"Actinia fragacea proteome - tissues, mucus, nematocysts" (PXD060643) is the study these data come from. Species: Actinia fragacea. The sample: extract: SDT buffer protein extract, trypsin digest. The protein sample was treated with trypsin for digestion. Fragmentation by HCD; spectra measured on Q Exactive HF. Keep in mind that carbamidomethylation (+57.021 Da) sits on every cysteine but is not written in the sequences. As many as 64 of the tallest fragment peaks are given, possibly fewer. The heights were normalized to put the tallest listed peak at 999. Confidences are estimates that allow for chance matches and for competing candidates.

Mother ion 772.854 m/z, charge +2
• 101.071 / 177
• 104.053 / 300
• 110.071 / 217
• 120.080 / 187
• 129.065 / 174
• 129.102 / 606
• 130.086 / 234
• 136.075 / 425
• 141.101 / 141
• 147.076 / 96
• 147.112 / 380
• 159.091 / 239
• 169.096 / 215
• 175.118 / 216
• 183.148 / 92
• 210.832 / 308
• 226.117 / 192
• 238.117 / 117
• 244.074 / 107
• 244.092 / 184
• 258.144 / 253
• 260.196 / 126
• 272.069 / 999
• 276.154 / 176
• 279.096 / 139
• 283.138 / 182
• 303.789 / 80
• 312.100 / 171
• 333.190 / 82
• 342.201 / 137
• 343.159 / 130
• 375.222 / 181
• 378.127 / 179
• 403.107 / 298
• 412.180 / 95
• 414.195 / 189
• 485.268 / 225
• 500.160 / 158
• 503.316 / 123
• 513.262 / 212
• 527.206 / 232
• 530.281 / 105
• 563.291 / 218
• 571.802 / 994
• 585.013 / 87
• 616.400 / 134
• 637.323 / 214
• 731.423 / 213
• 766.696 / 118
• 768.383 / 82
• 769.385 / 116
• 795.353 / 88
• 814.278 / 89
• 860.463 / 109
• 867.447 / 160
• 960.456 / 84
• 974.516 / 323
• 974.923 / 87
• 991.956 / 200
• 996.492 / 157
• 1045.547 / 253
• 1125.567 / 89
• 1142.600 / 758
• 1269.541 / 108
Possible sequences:
1. [Gln->pyro-Glu]-QCMPANEDIKVEK (99%)
Molecular formula: C64H105N17O23S2 | Calculated monoisotopic mass: 1543.7011 Da | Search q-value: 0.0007 | From protein: Uncharacterized protein LOC116295612 (LOC116295612, A0A6P8I3E8) | Protein positions: 81-93 | Order taken from the database: Q1-C2
Peak identities:
ion	m/z
immonium Q	101.07
immonium M	104.05
y(1)-H2O	129.10
y(1)-NH3	130.09
int. PA-CO	141.10
y(1)	147.11
int. PA	169.10
a(2)	244.07
int. NE	244.09
y(2)-H2O	258.14
b(2)	272.07
y(2)	276.15
int. PAN	283.14
y(3)	375.22
b(3)	403.11
int. PANE	412.18
b(4)	500.16
y(4)	503.32
int. PANED	527.21
y(10)-NH3++	563.29
y(10)++	571.80
y(5)	616.40
y(11)++	637.32
y(6)	731.42
b(7)	814.28
y(7)	860.46
y(8)	974.52
y(9)	1045.55
y(10)-NH3	1125.57
y(10)	1142.60